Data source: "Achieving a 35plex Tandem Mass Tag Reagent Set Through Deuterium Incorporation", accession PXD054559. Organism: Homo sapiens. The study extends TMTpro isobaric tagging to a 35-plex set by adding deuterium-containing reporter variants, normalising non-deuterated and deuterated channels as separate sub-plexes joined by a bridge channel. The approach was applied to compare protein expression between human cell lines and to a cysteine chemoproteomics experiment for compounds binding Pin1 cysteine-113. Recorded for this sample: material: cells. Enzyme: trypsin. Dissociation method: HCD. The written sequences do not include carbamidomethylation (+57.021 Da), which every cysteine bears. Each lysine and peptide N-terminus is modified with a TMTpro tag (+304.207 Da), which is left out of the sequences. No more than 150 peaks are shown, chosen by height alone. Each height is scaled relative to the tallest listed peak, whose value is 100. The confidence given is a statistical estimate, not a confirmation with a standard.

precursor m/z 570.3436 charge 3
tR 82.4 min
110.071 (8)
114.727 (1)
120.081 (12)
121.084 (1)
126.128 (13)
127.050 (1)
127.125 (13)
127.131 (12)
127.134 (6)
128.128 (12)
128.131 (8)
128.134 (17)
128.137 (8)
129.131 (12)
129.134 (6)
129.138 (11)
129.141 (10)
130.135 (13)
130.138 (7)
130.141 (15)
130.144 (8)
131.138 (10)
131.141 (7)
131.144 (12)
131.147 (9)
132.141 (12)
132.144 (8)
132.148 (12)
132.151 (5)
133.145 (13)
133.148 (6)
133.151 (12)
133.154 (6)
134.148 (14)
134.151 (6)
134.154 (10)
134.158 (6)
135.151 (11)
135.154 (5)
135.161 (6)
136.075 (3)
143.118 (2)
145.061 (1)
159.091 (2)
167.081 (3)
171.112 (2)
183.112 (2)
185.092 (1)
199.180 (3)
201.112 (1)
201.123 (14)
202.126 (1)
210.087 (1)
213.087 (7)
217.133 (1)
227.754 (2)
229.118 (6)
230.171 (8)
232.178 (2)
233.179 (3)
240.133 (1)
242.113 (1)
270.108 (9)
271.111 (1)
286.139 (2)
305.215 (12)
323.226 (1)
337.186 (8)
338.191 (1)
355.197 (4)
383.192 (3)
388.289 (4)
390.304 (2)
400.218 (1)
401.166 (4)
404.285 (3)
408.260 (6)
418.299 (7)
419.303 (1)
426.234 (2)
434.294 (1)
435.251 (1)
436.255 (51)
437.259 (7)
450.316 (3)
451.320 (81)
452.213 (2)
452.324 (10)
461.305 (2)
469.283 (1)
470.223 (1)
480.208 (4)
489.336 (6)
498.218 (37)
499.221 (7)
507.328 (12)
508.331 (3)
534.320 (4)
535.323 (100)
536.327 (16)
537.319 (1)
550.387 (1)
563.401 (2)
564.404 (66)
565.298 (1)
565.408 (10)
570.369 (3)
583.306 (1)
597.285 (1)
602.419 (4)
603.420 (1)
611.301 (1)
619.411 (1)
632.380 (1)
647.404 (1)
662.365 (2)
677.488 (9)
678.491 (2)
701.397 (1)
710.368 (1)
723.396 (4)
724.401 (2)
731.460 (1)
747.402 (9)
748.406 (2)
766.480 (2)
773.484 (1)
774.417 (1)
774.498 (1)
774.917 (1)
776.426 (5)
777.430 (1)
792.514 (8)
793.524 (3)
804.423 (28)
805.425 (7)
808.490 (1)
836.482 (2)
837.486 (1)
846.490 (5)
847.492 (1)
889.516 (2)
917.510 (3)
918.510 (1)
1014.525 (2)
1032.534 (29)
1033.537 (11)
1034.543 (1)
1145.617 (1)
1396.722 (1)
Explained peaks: 126.128 tag reporter, 127.125 tag reporter, 127.131 tag reporter, 127.134 tag reporter, 128.128 tag reporter, 128.131 tag reporter, 128.134 tag reporter, 128.137 tag reporter, 129.131 tag reporter, 129.134 tag reporter, 129.138 tag reporter, 129.141 tag reporter, 130.135 tag reporter, 130.138 tag reporter, 130.141 tag reporter, 130.144 tag reporter, 131.138 tag reporter, 131.141 tag reporter, 131.144 tag reporter, 131.147 tag reporter, 132.141 tag reporter, 132.144 tag reporter, 132.148 tag reporter, 132.151 tag reporter, 133.145 tag reporter, 133.148 tag reporter, 133.151 tag reporter, 133.154 tag reporter, 134.148 tag reporter, 134.151 tag reporter, 134.154 tag reporter, 134.158 tag reporter, 135.151 tag reporter, 135.154 tag reporter, 135.161 tag reporter, 143.118 internal-GL-CO, 171.112 internal-GL, 185.092 internal-PN(+0.98)-CO, 201.123 internal-LD-CO, 202.126 internal-LD-CO isotope, 213.087 internal-PN(+0.98), 229.118 internal-LD, 270.108 internal-PN(+0.98)G, 271.111 internal-PN(+0.98)G isotope, 286.139 internal-N(+0.98)GL, 305.215 intact tag, 383.192 internal-PN(+0.98)GL, 401.166 internal-N(+0.98)GLD, 408.260 a1, 434.294 y1-NH3, 436.255 b1, 437.259 b1 isotope, 451.320 y1, 452.324 y1 isotope, 498.218 internal-PN(+0.98)GLD, 499.221 internal-PN(+0.98)GLD isotope, 507.328 a2, 508.331 a2 isotope, 535.323 b2, 536.327 b2 isotope, 564.404 y2, 565.408 y2 isotope, 611.301 internal-PN(+0.98)GLDI, 632.380 b3, 677.488 y3, 678.491 y3 isotope, 747.402 b4, 748.406 b4 isotope, 774.498 y4-H2O, 776.426 a5, 777.430 a5 isotope, 792.514 y4, 793.524 y4 isotope, 804.423 b5, 805.425 b5 isotope, 889.516 a6, 917.510 b6, 918.510 b6 isotope, 1014.525 b7-H2O, 1032.534 b7, 1033.537 b7 isotope, 1034.543 b7 2nd isotope, 1145.617 b8
Suggested sequence: MVPN(+0.98)GLDILK - confident
Molecular formula: C65[13C]14H135N13[15N]4O21S; Calculated mass: 1708.0090 Da; Mass error: -0.0 ppm; Matched intensity: 85%; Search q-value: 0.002; Protein match: Glycogen debranching enzyme (AGL, P35573); Location: 1167-1176; Taxon: Homo sapiens; Measured neutral mass: 1708.009 Da